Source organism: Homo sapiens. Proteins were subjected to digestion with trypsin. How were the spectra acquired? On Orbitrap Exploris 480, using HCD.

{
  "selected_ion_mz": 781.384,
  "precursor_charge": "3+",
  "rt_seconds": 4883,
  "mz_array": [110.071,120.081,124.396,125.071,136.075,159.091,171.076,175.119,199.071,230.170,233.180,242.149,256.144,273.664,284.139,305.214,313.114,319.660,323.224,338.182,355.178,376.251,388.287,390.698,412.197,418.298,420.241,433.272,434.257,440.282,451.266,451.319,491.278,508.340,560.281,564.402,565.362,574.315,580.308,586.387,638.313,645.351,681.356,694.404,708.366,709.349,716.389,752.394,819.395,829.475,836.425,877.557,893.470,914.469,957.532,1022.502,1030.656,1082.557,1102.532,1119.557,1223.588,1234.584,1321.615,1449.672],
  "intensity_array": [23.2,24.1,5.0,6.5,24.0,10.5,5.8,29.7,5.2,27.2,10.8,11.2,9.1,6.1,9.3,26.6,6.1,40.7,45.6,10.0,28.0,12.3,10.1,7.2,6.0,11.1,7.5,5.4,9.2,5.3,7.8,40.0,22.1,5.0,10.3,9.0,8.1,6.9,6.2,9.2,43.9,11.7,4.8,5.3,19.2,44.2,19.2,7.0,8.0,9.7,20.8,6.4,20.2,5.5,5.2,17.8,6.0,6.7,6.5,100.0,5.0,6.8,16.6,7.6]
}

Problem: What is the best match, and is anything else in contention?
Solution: [+304.2071]-EGM[+15.9949]AALQSDPWQQELYR (almost certain)

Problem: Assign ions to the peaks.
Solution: 1119.557 y8, 709.349 b4, 638.313 b3, 175.119 y1, 305.214 whole tag, 136.075 immonium Y, 491.278 b2, 836.425 y6, 893.470 b6, 716.389 b5-CH4SO, 708.366 y5, 1022.502 y7, 1321.615 y10, 645.351 b4-CH4SO, 242.149 int. LQ, 159.091 immonium W, 560.281 y8++, 338.182 y2, 829.475 b6-CH4SO, 284.139 int. PW, 434.257 b1, 256.144 int. PW-CO, 819.395 y6-NH3, 451.266 y3, 1449.672 y11, 574.315 b3-CH4SO, 1234.584 y9, 1102.532 y8-NH3, 580.308 y4, 412.197 int. PWQ, 957.532 b7-CH4SO, 1223.588 b9, 681.356 a4

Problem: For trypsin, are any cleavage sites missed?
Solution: None were missed.

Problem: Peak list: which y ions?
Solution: y1, y2, y3, y4, y5, y6, y7, y8, y9, y10 and y11.